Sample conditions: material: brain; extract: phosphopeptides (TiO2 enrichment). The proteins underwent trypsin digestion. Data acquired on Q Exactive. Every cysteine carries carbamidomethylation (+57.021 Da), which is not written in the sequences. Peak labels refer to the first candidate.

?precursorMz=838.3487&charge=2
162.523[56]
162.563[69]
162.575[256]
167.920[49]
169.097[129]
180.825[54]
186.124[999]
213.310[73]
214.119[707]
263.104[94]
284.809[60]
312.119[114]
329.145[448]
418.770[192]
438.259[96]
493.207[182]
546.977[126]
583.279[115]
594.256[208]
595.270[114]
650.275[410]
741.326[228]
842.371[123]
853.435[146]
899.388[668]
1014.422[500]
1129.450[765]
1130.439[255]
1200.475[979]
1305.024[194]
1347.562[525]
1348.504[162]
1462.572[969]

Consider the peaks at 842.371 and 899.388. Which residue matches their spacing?
Spacing 57.017 -> glycine (G), residue mass 57.021.

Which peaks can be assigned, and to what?
a2 186.124
y11 1200.475
y13 1462.572
y10 1129.450
b2 214.119
y8 899.388
y12 1347.562
y9 1014.422
b3 329.145
y6 741.326
y5 594.256
y4 493.207
y7 842.371
b3-17 312.119
int DF 263.104

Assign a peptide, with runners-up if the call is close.
1) NVDFADN[Deamidated]GTFTCDAK: 99%

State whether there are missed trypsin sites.
Missed sites: 0.

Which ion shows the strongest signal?
It is a2 at m/z 186.124: the first 2 residues (NV), charge 1+, minus CO.